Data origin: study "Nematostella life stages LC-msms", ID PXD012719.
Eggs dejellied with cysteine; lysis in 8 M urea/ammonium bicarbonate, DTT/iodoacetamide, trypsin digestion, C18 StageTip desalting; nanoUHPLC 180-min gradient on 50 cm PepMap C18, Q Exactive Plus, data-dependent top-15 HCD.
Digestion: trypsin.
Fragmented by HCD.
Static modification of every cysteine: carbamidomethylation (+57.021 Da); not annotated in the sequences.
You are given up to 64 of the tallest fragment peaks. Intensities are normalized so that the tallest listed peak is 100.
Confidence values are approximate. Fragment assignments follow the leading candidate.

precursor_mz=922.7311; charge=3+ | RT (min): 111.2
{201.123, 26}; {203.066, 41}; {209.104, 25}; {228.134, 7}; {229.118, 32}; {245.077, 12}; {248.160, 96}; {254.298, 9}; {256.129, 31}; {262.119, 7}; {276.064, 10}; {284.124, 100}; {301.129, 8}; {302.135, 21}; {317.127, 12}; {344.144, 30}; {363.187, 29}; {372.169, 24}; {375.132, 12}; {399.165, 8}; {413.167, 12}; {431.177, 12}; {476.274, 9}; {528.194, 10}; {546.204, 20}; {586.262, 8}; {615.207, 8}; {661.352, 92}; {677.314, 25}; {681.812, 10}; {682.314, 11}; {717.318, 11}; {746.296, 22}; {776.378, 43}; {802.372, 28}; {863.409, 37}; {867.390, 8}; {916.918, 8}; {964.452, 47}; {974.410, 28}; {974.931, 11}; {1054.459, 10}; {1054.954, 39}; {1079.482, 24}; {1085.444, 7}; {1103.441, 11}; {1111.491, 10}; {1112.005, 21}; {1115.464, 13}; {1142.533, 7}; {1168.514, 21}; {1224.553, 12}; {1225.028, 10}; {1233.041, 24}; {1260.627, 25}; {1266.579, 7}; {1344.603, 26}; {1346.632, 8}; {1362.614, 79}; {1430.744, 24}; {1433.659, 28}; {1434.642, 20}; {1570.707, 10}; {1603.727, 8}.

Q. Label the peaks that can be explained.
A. 248.160 y2, 363.187 y3, 476.274 y4, 661.352 y7, 776.378 y8, 863.409 y9, 964.452 y10, 1079.482 y11, 1362.614 y13, 681.812 y13 2+, 1433.659 y14, 1570.707 y15, 867.390 y16 2+, 916.918 y17 2+, 1054.459 y19 2+, 1168.514 y21 2+, 1233.041 y22 2+, 203.066 b2, 302.135 b3, 431.177 b4, 546.204 b5, 1344.603 y13-H2O, 284.124 b3-H2O, 413.167 b4-H2O, 528.194 b5-H2O, 201.123 internal VE-CO, 209.104 internal HA, 229.118 internal VE, 245.077 internal ED, 276.064 internal CD, 301.129 internal YH, 344.144 internal VED, 372.169 internal YHA, 375.132 internal CDV, 399.165 internal PWD, 682.314 y13 2+ isotope

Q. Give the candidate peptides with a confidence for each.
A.
* DSVEDLCDVYHAPWDTSDGGALDTK [0.99]

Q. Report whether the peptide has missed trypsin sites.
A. There are none.